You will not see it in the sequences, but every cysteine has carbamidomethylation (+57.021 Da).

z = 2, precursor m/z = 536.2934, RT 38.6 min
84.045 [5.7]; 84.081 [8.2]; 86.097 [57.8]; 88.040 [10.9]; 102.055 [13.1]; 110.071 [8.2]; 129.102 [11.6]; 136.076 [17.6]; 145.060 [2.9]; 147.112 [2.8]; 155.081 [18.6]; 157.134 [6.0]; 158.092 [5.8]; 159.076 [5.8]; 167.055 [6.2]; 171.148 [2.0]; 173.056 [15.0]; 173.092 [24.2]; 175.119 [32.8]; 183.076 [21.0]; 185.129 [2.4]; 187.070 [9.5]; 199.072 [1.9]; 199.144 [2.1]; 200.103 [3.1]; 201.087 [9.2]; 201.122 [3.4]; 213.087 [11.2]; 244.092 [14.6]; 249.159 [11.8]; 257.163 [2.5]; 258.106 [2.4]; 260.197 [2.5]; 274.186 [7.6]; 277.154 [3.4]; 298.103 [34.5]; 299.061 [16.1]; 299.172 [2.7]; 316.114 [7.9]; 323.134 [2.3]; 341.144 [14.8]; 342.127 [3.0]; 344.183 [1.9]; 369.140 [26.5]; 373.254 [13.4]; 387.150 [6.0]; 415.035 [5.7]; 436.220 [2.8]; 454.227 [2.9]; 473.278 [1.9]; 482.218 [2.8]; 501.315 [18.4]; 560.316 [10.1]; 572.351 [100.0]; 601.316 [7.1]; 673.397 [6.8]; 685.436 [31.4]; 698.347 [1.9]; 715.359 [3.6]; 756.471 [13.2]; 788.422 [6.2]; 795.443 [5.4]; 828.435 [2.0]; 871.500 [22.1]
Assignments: 175.12 (y1 +R), 274.19 (y2 +V), 373.25 (y3 +V), 501.32 (y4 +Q), 572.35 (y5 +A), 685.44 (y6 +I), 756.47 (y7 +A), 871.50 (y8 +D), 201.09 (b2 +EA), 316.11 (b3 +D), 387.15 (b4 +A), 158.09 (y1-NH3), 257.16 (y2-NH3), 183.08 (b2-H2O), 298.10 (b3-H2O), 369.14 (b4-H2O), 482.22 (b5-H2O), 102.06 (a1), 173.09 (a2), 157.13 (int AI-CO), 159.08 (int AD-CO), 171.15 (int VV-CO), 185.13 (int AI), 187.07 (int AD), 199.14 (int VV), 200.10 (int AQ), 258.11 (int ADA), 299.17 (int AQV), 84.05 (imm E-H2O), 86.10 (imm L/I), 88.04 (imm D)
Proposed sequence: EADAIAQVVR
Confidence: 0.99
Lower-ranked matches: none found
Formula: C45H78N14O16; Precursor mass error: +0.2 ppm; Cleavages seen: 8 of 9; Stretches of unproven order: E1-A2

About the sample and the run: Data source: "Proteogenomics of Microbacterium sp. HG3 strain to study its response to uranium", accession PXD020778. The biological material was derived from Microbacterium sp. Recorded for this sample: strain: HG3. Protease for the digest: trypsin. Source instrument: Q Exactive HF.